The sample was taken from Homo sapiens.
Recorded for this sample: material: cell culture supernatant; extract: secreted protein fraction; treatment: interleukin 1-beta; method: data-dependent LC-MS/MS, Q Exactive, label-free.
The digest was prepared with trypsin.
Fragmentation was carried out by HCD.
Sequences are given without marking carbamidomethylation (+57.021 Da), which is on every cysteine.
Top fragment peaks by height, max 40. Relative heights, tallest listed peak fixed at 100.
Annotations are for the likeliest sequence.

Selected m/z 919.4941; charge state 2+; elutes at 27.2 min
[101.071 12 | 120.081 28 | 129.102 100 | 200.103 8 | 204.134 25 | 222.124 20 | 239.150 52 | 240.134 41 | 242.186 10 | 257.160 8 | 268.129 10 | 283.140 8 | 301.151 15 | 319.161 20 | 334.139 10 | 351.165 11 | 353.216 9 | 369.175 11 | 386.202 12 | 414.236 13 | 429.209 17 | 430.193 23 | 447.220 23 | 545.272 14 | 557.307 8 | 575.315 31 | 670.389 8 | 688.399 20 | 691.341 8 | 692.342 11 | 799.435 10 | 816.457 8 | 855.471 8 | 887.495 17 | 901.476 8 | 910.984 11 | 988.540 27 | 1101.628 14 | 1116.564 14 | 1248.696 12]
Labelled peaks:
- 101.071: a1
- 120.081: imm(F)
- 129.102: y1-H2O
- 200.103: internal AQ
- 204.134: y2
- 239.150: b2-H2O
- 240.134: b2-NH3
- 242.186: internal LK
- 257.160: b2
- 301.151: y3-H2O
- 319.161: y3
- 334.139: internal EGF
- 369.175: b3-NH3
- 386.202: b3
- 414.236: internal LTAQ
- 429.209: y4-H2O
- 430.193: y4-NH3
- 447.220: y4
- 557.307: y5-H2O
- 575.315: y5
- 670.389: y6-H2O
- 688.399: y6
- 799.435: y7-NH3
- 816.457: y7
- 855.471: y15 2+
- 887.495: y8
- 910.984: precursor-NH3 2+
- 988.540: y9
- 1101.628: y10
- 1248.696: y11
Call: QKEGFFLTAQLKQDGK (very strong)
Molecular formula: C83H132N22O25
Intensity explained: 84%
Backbone bonds with an ion: 13 of 15
Neutral mass: 1836.974 Da